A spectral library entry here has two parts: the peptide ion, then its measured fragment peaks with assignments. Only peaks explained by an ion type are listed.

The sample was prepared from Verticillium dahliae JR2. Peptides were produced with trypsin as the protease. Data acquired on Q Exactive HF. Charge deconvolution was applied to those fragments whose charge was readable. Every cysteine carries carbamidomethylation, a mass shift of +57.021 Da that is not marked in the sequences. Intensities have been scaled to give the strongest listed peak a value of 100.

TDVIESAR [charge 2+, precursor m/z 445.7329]
72.081(60.1) imm V,
74.061(17.5) a1,
84.045(3.9) imm E-H2O,
86.097(19.2) imm L/I,
112.087(3.4) imm R-NH3,
158.092(8.2) y1-NH3,
159.078(2.8) int. SA,
175.119(25.8) y1,
185.165(20.9) int. VI-CO,
189.087(39.3) a2,
213.159(9.8) int. VI,
217.082(96.4) b2,
243.133(3.4) int. IE,
246.156(3.8) y2,
298.140(3.6) b3-H2O,
316.152(25.7) b3,
333.188(28.9) y3,
462.230(85.6) y4,
575.315(100.0) y5,
674.382(61.1) y6
Match confidence: confident, 99%

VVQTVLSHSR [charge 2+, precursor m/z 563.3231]
86.097(14.0) imm L/I,
101.071(27.9) imm Q,
171.149(100.0) a2,
175.119(15.8) y1,
199.144(44.8) b2,
262.153(19.6) y2,
399.207(11.4) y3,
455.248(14.8) y8-H2O++,
455.741(17.2) y8-NH3++,
486.246(24.1) y4,
599.328(29.6) y5,
698.398(43.8) y6,
799.440(66.3) y7,
927.497(50.4) y8
Match confidence: confident, 99%

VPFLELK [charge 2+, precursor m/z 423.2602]
70.066(42.3) imm P,
72.081(45.4) imm V,
84.081(8.2) imm K-NH3,
86.097(15.3) imm L/I,
120.081(18.5) imm F,
129.103(19.3) y1-H2O,
130.087(8.4) y1-NH3,
147.113(19.0) y1,
169.134(9.8) a2,
197.128(6.6) b2,
215.138(1.3) int. LE-CO,
217.134(19.5) int. PF-CO,
233.165(5.5) int. FL-CO,
242.186(3.4) y2-H2O,
243.134(5.4) int. LE,
245.129(15.0) int. PF,
260.197(35.9) y2,
261.159(4.9) int. FL,
358.212(9.2) int. PFL,
371.229(5.6) y3-H2O,
389.239(5.5) y3,
390.202(9.2) int. FLE,
487.255(21.0) int. PFLE,
502.323(16.7) y4,
600.336(3.9) int. PFLEL,
649.393(29.8) y5,
746.444(100.0) y6
Match confidence: confident, 99%

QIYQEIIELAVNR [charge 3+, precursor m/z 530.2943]
136.076(15.2) imm Y,
143.117(3.6) int. AV-CO,
157.133(3.0) int. LA-CO,
158.092(2.4) y1-NH3,
171.112(2.5) int. AV,
175.119(18.0) y1,
185.129(3.5) int. LA,
214.119(2.0) int. VN,
214.155(9.1) a2,
215.139(15.1) int. EI-CO,
224.139(3.3) b2-H2O,
225.123(2.9) b2-NH3,
230.136(1.9) y4++,
242.150(9.7) b2,
243.134(20.0) int. EI,
258.108(12.6) int. QE,
272.135(15.6) y2-NH3,
289.162(19.1) y2,
292.129(20.0) int. YQ,
314.170(3.3) int. ELA,
353.183(4.2) int. QEI-H2O,
356.216(2.5) int. EII,
371.195(13.4) int. QEI,
387.203(3.5) b3-H2O,
388.232(49.2) y3,
405.212(12.9) b3,
421.172(20.9) int. YQE,
442.239(2.9) y4-NH3,
459.268(100.0) y4,
484.276(2.9) int. QEII,
515.263(5.0) b4-H2O,
516.245(10.7) b4-NH3,
533.273(6.5) b4,
534.258(12.3) int. IYQE,
555.323(2.9) y5-NH3,
572.352(81.7) y5,
634.317(3.0) a5,
644.305(16.7) b5-H2O,
645.292(27.8) b5-NH3,
662.315(49.0) b5,
683.382(16.3) y6-H2O,
701.395(96.0) y6,
747.400(6.0) a6,
757.389(9.1) b6-H2O,
758.378(10.2) b6-NH3,
775.397(29.1) b6,
814.478(42.2) y7,
871.458(2.0) b7-NH3,
888.475(4.1) b7,
999.508(2.7) b8-H2O,
1017.518(2.1) b8
Match confidence: confident, 99%

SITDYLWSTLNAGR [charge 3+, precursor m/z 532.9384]
136.076(36.8) imm Y,
158.092(5.5) y1-NH3,
159.092(46.6) imm W,
161.093(1.3) int. ST-CO,
171.076(2.2) int. ST-H2O,
173.128(100.0) a2,
175.118(7.7) y1,
187.143(5.3) int. IT-CO,
189.086(5.0) int. ST,
199.072(1.3) int. TD-H2O,
201.123(22.1) b2,
215.113(1.7) y2-NH3,
215.138(2.3) int. IT,
217.082(15.3) int. TD,
228.135(1.9) int. LN,
232.141(4.1) y2,
249.160(5.0) int. YL-CO,
251.103(2.9) int. DY-CO,
277.154(5.3) int. YL,
279.096(5.2) int. DY,
284.161(1.6) b3-H2O,
286.150(2.0) y3-NH3,
300.170(1.8) int. LW,
302.172(1.8) b3,
303.179(9.5) y3,
380.144(32.4) int. TDY,
399.186(5.9) b4-H2O,
400.192(9.4) y4-NH3,
417.220(45.3) y4,
530.303(27.9) y5,
552.267(1.8) a5,
562.248(6.2) b5-H2O,
580.262(2.7) b5,
631.355(21.5) y6,
675.333(3.1) b6-H2O,
718.385(56.1) y7,
886.453(2.2) y8-H2O,
887.436(1.6) y8-NH3,
904.463(30.1) y8,
1017.544(2.4) y9
Match confidence: confident, 99%